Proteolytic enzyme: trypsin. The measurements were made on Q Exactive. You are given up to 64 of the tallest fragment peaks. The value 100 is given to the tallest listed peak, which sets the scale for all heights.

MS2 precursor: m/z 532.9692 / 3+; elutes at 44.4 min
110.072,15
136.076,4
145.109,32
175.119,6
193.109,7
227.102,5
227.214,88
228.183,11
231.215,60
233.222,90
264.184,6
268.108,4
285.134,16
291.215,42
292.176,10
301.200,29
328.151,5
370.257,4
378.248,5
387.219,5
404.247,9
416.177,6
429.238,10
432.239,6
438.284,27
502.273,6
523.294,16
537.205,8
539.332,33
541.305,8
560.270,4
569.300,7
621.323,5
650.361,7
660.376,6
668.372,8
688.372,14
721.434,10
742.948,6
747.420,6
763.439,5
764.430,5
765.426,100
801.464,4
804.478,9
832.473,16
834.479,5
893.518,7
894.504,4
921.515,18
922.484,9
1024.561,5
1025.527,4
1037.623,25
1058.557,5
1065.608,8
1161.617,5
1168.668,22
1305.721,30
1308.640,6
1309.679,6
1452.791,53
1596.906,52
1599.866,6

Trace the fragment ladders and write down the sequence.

The precursor m/z of 532.9692 at charge 3+ translates to a neutral mass of 1595.886 Da.

y ions read from the C-terminal end; the starting point is water plus a proton (19.018):
y1 291.215: +272.197 = K(+144.10)
y2 438.284: +147.069 = F
y3 539.332: +101.048 = T
y4 668.372: +129.040 = E
y5 765.426: +97.054 = P
y6 1037.623: +272.197 = K(+144.10)
y7 1168.668: +131.045 = M
y8 1305.721: +137.053 = H
Final y -> MH+: 291.17 = F with the terminal +144.10

b ladder, starting at 1.007 for a proton, read from the N-terminus:
b1 292.176: +291.169 = F with the terminal +144.10
b2 429.238: +137.062 = H
b3 560.270: +131.032 = M
b4 832.473: +272.203 = K(+144.10)
b6 1058.557: +226.084 = possibly E + P
The whole peptide (MH+ - H2O) lies 520.33 above the last b ion, matching an unassigned stretch

The spectrum matches [iTRAQ4plex]-FHMK[iTRAQ4plex]PETFK[iTRAQ4plex], whose calculated mass is 1595.886 Da.

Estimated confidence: 0.99
Labelled peaks: 291.215 y1 +K[iTRAQ4plex] | 438.284 y2 +F | 539.332 y3 +T | 668.372 y4 +E | 765.426 y5 +P | 1037.623 y6 +K[iTRAQ4plex] | 1168.668 y7 +M | 1305.721 y8 +H | 292.176 b1 +[iTRAQ4plex]-F | 429.238 b2 +H | 560.270 b3 +M | 832.473 b4 +K[iTRAQ4plex] | 1058.557 b6 +PE | 650.361 y4-H2O | 747.420 y5-H2O | 264.184 a1 | 804.478 a4 | 328.151 internal PET | 541.305 internal HMK[iTRAQ4plex] | 110.072 Imm-H | 145.109 cleaved tag